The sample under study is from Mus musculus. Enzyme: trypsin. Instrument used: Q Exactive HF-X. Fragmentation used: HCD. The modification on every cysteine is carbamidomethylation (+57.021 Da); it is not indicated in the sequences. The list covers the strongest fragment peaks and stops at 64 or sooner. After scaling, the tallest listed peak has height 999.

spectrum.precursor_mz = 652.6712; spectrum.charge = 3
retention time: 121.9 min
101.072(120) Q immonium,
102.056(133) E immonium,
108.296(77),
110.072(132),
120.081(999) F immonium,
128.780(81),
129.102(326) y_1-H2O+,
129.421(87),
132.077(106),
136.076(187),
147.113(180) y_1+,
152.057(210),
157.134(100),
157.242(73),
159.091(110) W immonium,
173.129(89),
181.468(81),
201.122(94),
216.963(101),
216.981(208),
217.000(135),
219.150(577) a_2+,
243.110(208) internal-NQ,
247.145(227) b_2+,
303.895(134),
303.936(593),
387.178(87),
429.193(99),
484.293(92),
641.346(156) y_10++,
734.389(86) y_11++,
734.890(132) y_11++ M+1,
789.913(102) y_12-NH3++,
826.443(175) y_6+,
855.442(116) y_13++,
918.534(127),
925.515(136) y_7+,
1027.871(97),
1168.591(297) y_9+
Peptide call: VFNQWLNEVEQFFKK 99%
Mods: none
Chemical formula: C94H134N22O24
Share of listed intensity explained: 58%
Bond coverage: 7 of 14
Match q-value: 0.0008
From protein: Dystrophin (Dmd, P11531)
Position in protein: 2117-2131
Precursor neutral mass: 1954.992 Da